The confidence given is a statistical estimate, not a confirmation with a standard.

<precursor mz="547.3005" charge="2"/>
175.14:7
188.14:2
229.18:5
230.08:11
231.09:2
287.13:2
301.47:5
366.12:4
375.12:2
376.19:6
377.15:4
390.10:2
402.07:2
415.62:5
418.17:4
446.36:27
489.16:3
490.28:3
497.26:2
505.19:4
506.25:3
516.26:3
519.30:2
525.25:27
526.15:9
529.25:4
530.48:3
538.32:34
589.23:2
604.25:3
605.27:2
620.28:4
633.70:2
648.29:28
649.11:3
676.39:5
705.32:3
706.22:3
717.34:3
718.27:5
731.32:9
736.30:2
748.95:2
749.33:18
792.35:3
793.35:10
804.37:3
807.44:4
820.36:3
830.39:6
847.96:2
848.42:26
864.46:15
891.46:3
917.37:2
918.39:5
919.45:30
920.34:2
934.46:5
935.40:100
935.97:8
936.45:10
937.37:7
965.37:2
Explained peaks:
precursor-H2O(2+) 538.32
b7 919.45
b4 648.29
y4 446.36
b6 848.42
b5 749.33
b5-H2O 731.32
y1 175.14
b6-H2O 830.39
y2-NH3 229.18
y6 676.39
y7 807.44
a4 620.28
b2 418.17
a7 891.46
b4 13C 649.11
b1 287.13
b7 13C 920.34
b3 519.30
Matches:
1) (+229.16)-GMTETVAR | 99%
Mods: a TMT 6/10/11-plex tag on the N-terminus
Molecular formula: C42[13C]4H81N12[15N]O15S
Monoisotopic mass: 1092.5800 Da
Share of listed intensity explained: 41%
Bond coverage: 7 of 7
From protein: Phosphate acetyltransferase (pta, P0A9M8)
Organism: Escherichia coli
Measured neutral mass: 1092.586 Da
Residues whose order the peaks leave open: none

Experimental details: The sample analysed here came from Escherichia coli. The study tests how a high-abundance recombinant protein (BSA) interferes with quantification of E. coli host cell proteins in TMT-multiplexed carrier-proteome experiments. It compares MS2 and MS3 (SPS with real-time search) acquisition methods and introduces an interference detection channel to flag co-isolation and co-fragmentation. Experimental condition: strain: DH5-alpha; material: cell lysate digest; medium: LB broth. For digestion, trypsin was used. MS2 spectra: CID, acquired on Orbitrap Fusion. Fragment masses are of low resolution, good to about 0.5 m/z.